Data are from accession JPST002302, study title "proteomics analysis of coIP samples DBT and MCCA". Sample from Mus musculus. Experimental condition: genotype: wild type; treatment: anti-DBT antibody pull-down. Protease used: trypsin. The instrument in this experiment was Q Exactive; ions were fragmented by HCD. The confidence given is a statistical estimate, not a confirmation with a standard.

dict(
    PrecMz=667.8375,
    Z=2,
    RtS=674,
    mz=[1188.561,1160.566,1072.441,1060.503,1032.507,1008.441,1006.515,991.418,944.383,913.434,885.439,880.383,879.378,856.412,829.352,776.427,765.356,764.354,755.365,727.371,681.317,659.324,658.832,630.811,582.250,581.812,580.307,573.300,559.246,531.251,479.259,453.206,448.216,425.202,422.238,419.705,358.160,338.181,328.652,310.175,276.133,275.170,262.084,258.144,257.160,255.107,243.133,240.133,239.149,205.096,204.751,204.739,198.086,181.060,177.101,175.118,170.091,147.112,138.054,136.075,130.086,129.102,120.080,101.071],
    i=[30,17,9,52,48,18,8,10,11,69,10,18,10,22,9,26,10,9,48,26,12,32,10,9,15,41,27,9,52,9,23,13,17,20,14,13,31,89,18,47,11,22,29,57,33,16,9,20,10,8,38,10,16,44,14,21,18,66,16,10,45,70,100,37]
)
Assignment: (+57.02)-DRTEPVTGFQK
Chance of being right: 0.40
Not ruled out: D(+57.02)RTEPVTGFQK 0.35; DRTE(+57.02)PVTGFQK 0.05; something unlisted 0.20
These differ only in where the modification sits.
Taxon: Mus musculus; Precursor neutral mass: 1333.660 Da
Ions assigned (best match): 101.071 -> immonium Q | 120.080 -> immonium F | 129.102 -> y_1-H2O | 130.086 -> y_1-NH3 | 147.112 -> y_1 | 177.101 -> int(GF-CO) | 205.096 -> int(GF) | 257.160 -> y_2-H2O | 258.144 -> y_2-NH3 | 275.170 -> y_2 | 276.133 -> int(FQ) | 328.652 -> b_5 2+ | 419.705 -> b_7-H2O 2+ | 422.238 -> y_3 | 448.216 -> b_8-H2O 2+ | 479.259 -> y_4 | 531.251 -> a_4 | 559.246 -> b_4 | 573.300 -> y_10-NH3 2+ | 580.307 -> y_5 | 581.812 -> y_10 2+ | 658.832 -> precursor-H2O 2+ | 659.324 -> precursor-NH3 2+ | 727.371 -> a_6 | 755.365 -> b_6 | 776.427 -> y_7 | 856.412 -> b_7 | 885.439 -> a_8 | 913.434 -> b_8 | 1006.515 -> y_9 | 1032.507 -> a_9 | 1060.503 -> b_9 | 1160.566 -> a_10 | 1188.561 -> b_10